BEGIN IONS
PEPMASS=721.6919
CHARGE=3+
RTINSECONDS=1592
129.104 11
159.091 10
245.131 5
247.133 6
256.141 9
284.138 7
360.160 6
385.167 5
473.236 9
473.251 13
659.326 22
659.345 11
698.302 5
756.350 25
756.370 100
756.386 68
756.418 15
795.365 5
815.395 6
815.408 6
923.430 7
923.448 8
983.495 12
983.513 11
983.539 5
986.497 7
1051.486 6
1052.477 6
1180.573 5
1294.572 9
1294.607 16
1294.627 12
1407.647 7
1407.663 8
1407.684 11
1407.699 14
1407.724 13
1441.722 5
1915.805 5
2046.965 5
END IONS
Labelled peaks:
y5	473.251
y6 +W	659.326
y7 +P	756.386
y10 +GGL	983.513
b9	923.448
b11 +WA	1180.573
b13 +GG	1294.607
b14 +L	1407.684
imm W	159.091
Best match: KPPLADGEDWAGGLPWGGRSP
Certainty: 90%
Chemical formula: C98H143N27O29; Monoisotopic mass: 2162.0545 Da; Matched intensity: 32%; Bond coverage: 6 of 20; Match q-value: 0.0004; Protein match: Interleukin-21 receptor (IL21R, Q9HBE5); Protein positions: 450-470; Species: Homo sapiens; Measured neutral mass: 2162.054 Da

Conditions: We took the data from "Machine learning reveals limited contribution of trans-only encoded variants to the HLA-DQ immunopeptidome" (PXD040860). The sample was taken from Homo sapiens. Experimental condition: run type: fraction series; strain: IHW09090; material: HLA-homozygous B lymphoblastoid cells; medium: RPMI with 15% fetal bovine serum and sodium pyruvate; extract: HLA-DQ-bound peptides (SPVL3 antibody affinity eluate); fraction: RP-HPLC fraction 23. The peptides were not produced by a protease digestion step. Spectrometer: TripleTOF 5600.